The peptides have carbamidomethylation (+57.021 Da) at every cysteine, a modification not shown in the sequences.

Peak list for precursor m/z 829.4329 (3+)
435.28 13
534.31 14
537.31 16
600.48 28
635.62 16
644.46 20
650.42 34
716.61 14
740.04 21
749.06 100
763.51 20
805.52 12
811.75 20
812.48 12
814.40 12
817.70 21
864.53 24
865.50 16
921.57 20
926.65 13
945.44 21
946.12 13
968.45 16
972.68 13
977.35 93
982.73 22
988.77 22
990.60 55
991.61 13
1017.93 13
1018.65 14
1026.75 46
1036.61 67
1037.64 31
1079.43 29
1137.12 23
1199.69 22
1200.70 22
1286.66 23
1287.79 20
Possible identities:
  VDGYVTNKLPLSYN(+0.98)GTIIDQFK (firm, 98%)
Mods: deamidation on N14; Chemical formula: C114H176N26O36; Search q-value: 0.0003; Protein: Aminopeptidase PepS (pepS, A0A0H3K9D2); Organism: Staphylococcus aureus; Observed mass: 2485.277 Da
Peak identities:
y4: 537.31
y5: 650.42
y6: 763.51
y7: 864.53
y8: 921.57
y9: 1036.61
y10: 1199.69
y10^2: 600.48
y11: 1286.66
y13^2: 749.06
y14^2: 805.52
y16^2: 926.65
y17^2: 977.35
y18^2: 1026.75
b4: 435.28
b5: 534.31
b9: 990.60
b11: 1200.70
y13-H2O^2: 740.04
b9-H2O: 972.68
y7 isotope: 865.50
b9 isotope: 991.61
y9 isotope: 1037.64

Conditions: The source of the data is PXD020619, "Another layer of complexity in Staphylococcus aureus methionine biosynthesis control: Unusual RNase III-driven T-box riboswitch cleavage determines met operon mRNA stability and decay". Biological source: Staphylococcus aureus subsp. aureus str. Newman. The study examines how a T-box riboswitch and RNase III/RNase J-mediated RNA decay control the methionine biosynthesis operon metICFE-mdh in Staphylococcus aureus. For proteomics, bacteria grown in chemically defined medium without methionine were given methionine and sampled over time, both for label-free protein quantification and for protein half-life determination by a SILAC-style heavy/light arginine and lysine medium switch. Conditions of this sample: strain: Newman; material: cells; medium: chemically defined medium without methionine; treatment: methionine addition after methionine deprivation; dose: 10 mM methionine; time: 240 min after methionine addition; method: Orbitrap Elite, label-free. Digestion enzyme: trypsin. For these spectra the fragmentation method was CID. Fragment masses are of low resolution, good to about 0.5 m/z.